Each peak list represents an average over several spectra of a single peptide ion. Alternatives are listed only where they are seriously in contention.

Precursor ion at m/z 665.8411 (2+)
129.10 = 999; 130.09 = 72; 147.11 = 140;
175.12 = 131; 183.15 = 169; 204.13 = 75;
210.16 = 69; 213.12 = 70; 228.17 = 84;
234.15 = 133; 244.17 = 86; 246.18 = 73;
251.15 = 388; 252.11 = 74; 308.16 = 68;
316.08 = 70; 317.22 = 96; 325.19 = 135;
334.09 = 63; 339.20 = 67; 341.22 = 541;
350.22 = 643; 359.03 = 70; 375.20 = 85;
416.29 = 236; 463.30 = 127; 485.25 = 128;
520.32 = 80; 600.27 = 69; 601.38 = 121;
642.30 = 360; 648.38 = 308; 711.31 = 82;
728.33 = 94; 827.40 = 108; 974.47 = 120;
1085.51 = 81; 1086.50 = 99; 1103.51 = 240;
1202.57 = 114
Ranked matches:
1. KVEFVQDNHSK 99%
Calculated mass: 1329.6677 Da
Intensity explained: 41%
Bond coverage: 9 of 10
Order taken from the database: N8-H9
Explained peaks:
mz,ion
129.10,y1-H2O
130.09,y1-NH3
147.11,y1
210.16,b2-H2O
228.17,b2
234.15,y2
339.20,b3-H2O
375.20,int FVQ
485.25,y4
600.27,y5
711.31,y6-NH3
728.33,y6
827.40,y7
974.47,y8
1085.51,y9-H2O
1086.50,y9-NH3
1103.51,y9
1202.57,y10

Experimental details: The sample analysed here came from Escherichia coli. Note that fragmentation was by HCD.